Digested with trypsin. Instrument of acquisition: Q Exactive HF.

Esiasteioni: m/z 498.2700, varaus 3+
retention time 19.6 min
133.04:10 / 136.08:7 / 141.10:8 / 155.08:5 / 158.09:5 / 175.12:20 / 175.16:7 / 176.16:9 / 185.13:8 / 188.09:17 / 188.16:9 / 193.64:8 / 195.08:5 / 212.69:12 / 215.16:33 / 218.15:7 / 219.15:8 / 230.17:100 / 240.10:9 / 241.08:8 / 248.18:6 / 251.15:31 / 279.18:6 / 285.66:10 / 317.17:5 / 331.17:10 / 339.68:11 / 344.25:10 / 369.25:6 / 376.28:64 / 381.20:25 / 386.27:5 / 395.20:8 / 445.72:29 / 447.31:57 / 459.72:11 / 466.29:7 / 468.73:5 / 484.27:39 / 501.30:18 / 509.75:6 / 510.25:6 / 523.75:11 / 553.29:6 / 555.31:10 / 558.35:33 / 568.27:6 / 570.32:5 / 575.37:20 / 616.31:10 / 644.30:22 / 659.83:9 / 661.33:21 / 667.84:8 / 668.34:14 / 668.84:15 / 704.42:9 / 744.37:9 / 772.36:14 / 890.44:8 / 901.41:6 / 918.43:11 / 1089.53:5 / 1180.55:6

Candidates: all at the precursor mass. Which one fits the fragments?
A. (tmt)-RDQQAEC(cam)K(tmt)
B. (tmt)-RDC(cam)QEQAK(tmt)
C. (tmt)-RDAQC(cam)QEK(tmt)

B fits best. Totals of matched b and y ions: 5 for A, 14 for B and 5 for C.

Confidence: confident, 99%
Peak labels:
mz,ion
376.28,y1
447.31,y2
575.37,y3
704.42,y4
386.27,b1
193.64,b1 2+
501.30,b2
251.15,b2 2+
661.33,b3
331.17,b3 2+
395.20,b4 2+
918.43,b5
459.72,b5 2+
523.75,b6 2+
558.35,y3-NH3
484.27,b2-NH3
644.30,b3-NH3
772.36,b4-NH3
901.41,b5-NH3
890.44,a5
133.04,imm(C(cam))
230.17,tag ion